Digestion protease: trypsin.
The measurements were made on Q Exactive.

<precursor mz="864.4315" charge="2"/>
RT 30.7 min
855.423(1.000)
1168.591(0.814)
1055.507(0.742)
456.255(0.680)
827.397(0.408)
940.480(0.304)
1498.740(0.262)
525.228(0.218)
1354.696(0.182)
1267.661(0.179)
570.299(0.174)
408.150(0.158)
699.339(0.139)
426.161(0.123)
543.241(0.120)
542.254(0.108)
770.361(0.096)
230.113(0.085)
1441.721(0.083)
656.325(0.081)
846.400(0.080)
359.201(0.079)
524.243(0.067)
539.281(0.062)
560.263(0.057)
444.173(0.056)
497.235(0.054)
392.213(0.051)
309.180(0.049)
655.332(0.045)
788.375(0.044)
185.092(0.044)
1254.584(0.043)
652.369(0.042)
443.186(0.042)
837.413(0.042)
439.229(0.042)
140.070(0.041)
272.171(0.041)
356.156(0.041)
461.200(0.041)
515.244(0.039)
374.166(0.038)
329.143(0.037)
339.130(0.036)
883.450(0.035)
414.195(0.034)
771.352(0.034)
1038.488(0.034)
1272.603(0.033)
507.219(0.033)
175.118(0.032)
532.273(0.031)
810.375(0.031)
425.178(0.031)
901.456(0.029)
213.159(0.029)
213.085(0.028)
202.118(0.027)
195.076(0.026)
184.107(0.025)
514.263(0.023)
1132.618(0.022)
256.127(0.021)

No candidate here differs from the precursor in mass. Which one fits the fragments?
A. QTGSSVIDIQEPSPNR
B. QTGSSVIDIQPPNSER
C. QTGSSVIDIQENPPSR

Answer: C
Count the b and y ions that match: 17 for A, 16 for B and 20 for C.

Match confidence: 99%
What each peak is: y1 at 175.118, PS internal at 185.092, a2 at 202.118, b2-NH3 at 213.085, VI internal at 213.159, b2 at 230.113, b4-H2O at 356.156, y3 at 359.201, b4 at 374.166, y4-NH3 at 439.229, b5-H2O at 443.186, b5-NH3 at 444.173, y4 at 456.255, b5 at 461.200, a6 at 532.273, b6-H2O at 542.254, b6-NH3 at 543.241, b6 at 560.263, y5 at 570.299, b7-H2O at 655.332, b7-NH3 at 656.325, y6 at 699.339, b8-H2O at 770.361, b8-NH3 at 771.352, b8 at 788.375, y7-NH3 at 810.375, y7 at 827.397, prec-H2O 2+ at 855.423, b9-H2O at 883.450, b9 at 901.456, y8 at 940.480, y9-NH3 at 1038.488, y9 at 1055.507, y10 at 1168.591, b12-H2O at 1254.584, y11 at 1267.661, b12 at 1272.603, y12 at 1354.696, y13 at 1441.721, y14 at 1498.740